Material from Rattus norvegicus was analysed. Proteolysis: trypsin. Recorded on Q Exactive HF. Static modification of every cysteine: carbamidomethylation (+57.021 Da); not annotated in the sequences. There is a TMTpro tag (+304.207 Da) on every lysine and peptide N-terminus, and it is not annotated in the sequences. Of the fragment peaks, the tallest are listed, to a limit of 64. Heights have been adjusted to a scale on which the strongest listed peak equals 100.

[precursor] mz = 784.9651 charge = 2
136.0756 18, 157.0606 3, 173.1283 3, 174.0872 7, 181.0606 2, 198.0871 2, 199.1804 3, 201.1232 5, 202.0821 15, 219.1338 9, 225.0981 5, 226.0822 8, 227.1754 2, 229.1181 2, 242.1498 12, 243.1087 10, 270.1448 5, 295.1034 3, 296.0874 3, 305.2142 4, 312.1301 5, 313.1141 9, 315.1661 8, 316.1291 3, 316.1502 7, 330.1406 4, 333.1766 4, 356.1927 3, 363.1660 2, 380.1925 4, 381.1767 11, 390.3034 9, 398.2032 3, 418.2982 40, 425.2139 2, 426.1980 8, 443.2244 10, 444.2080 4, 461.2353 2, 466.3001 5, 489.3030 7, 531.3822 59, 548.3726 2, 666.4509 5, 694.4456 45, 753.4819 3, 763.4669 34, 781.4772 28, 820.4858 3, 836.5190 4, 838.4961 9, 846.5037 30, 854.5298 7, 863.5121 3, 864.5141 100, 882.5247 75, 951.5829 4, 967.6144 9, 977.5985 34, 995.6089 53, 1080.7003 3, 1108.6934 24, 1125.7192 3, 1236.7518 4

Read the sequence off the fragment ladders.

Converting the precursor at m/z 784.9651 (2+) to neutral mass gives 1567.916 Da.

Start at 19.018 (water plus a proton) and follow the y series from the C-terminus:
y2 219.1338: +200.1160 = a gap, perhaps L/I + S, or T + V
y3 333.1766: +114.0428 = N
y4 461.2353: +128.0587 = Q
MH+ - last y ion: 1107.69 = an unresolved gap

b ladder from the N-terminus, baseline proton = 1.007:
b1 418.2982: +417.2909 = L/I with the terminal +304.21
b2 531.3822: +113.0840 = L/I
b3 694.4456: +163.0634 = Y
b4 781.4772: +87.0316 = S
b5 882.5247: +101.0475 = T
b6 995.6089: +113.0842 = L/I
b7 1108.6934: +113.0845 = L/I
b8 1236.7518: +128.0584 = Q
From the end of the b ladder to the whole peptide (MH+, less water): 314.16 = an unresolved gap

From these steps alone: LLYSTLLQN<200.1160>. L stands for leucine or isoleucine, which have the same mass.

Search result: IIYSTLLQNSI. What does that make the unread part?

Gap 200.1160 -> SI (200.116)
Its calculated mass is 1567.915 Da, and the precursor gives 1567.916.

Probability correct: 0.99
Fragment ions: imm Y = 136.0756; int NS-CO = 174.0872; int LL-CO = 199.1804; y2-H2O = 201.1232; int NS = 202.0821; y2 = 219.1338; int LL = 227.1754; int LQ = 242.1498; int QN = 243.1087; intact tag = 305.2142; int QNS-H2O = 312.1301; y3-H2O = 315.1661; y3-NH3 = 316.1502; int QNS = 330.1406; y3 = 333.1766; int LQN = 356.1927; a1 = 390.3034; b1 = 418.2982; y4-H2O = 443.2244; y4-NH3 = 444.2080; y4 = 461.2353; b2 = 531.3822; a3 = 666.4509; b3 = 694.4456; a4 = 753.4819; b4-H2O = 763.4669; b4 = 781.4772; a5 = 854.5298; b5-H2O = 864.5141; b5 = 882.5247; a6 = 967.6144; b6-H2O = 977.5985; b6 = 995.6089; a7 = 1080.7003; b7 = 1108.6934; b8 = 1236.7518